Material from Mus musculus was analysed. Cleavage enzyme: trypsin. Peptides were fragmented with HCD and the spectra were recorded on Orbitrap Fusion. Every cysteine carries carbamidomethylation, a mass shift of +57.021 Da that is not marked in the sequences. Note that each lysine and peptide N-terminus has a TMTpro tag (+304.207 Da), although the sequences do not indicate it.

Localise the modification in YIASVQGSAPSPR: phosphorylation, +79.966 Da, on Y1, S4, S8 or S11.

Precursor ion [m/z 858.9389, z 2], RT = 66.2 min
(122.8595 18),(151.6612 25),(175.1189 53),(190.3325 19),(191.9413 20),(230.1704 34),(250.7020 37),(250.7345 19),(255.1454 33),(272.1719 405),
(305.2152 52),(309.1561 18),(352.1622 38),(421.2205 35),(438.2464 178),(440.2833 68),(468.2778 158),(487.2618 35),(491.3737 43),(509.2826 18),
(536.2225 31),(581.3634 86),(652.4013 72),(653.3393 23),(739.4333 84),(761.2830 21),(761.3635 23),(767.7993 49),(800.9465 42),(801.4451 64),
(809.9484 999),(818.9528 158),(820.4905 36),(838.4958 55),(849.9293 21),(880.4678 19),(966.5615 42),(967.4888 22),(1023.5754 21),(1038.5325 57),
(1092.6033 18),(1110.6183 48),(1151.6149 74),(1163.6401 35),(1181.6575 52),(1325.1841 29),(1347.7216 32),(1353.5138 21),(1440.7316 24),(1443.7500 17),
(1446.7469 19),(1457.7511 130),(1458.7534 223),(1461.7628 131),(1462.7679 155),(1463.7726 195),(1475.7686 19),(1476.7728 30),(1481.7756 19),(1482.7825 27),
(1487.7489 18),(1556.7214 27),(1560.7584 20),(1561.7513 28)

It is on S11, making the peptide YIASVQGSAPS[Phospho]PR. With the modification on S11 there is a fit to y4 at 536.2225, b8 at 1110.6183 and b9 at 1181.6575; with it on S8 there is not. Localization to S11 is in line with b4 at 739.4333, b5 at 838.4958 and b9 at 1181.6575; localization to S4 is not. Modification at S11 explains b1 at 468.2778, b2 at 581.3634 and b4 at 739.4333; modification at Y1 does not.

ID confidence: 99%
Fragment annotation:
809.9484	parent-H3PO4^2+
272.1719	y2
438.2464	y4-H3PO4
468.2778	b1
581.3634	b2
739.4333	b4
1151.6149	y12-H3PO4
652.4013	b3
440.2833	a1
1038.5325	y11-H3PO4
838.4958	b5
175.1189	y1
1181.6575	b9
305.2152	tag ion
1110.6183	b8
966.5615	b6
820.4905	b5-H2O
1163.6401	b9-H2O
255.1454	y2-NH3
1347.7216	b11-H3PO4
536.2225	y4
653.3393	y7-H3PO4
967.4888	y10-H3PO4
849.9293	parent-H2O^2+
1023.5754	b7
880.4678	y9-H3PO4
509.2826	y5-H3PO4
1092.6033	b8-H2O